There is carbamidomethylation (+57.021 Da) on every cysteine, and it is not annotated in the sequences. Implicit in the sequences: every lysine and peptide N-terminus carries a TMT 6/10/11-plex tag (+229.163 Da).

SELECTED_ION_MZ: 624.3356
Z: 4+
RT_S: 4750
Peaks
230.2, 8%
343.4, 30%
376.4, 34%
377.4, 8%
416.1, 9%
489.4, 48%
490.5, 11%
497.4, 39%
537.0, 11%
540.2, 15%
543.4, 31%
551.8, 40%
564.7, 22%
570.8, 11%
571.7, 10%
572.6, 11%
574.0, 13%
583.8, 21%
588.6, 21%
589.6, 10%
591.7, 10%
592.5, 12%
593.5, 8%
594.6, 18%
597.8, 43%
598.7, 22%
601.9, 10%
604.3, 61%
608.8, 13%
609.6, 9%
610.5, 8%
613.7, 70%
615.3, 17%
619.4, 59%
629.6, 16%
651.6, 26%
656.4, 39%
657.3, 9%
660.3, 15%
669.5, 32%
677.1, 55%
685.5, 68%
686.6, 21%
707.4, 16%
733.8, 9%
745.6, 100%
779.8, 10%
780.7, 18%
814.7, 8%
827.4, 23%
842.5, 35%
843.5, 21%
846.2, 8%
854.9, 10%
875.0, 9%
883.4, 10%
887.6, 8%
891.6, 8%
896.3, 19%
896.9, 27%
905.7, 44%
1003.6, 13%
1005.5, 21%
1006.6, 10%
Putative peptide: AIELWYHDPACTTPVLK, carrying a sodium ion in place of a proton (+21.982 Da) at an undetermined site (high)
Precursor neutral mass: 2493.313 Da
Annotated peaks:
y11^2+ 745.6
y13^3+ 613.7
y4 685.5
y10^2+ 677.1
y2 489.4
b13^2+ 905.7
y12^3+ 551.8
y11^3+ 497.4
b4 656.4
b5 842.5
y1 376.4
b3 543.4
y4^2+ 343.4
b5 13C 843.5
y3 588.6
y4 13C 686.6
b15^2+ 1003.6
y2 13C 490.5
y3 13C 589.6
b12^2+ 854.9
b4 13C 657.3
y1 13C 377.4
b12-H2O^2+ 846.2
y6 887.6

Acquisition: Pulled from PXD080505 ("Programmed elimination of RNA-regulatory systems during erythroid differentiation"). The study's record names Homo sapiens and Mus musculus. Recorded for this sample: material: sorted blood reticulocytes; method: TMT multiplexed, SPS-MS3 with FAIMS; fraction: BPRP fraction 12. The peptides result from digestion with trypsin. Fragmentation: CID. Expect fragment mass errors of up to 0.5 m/z.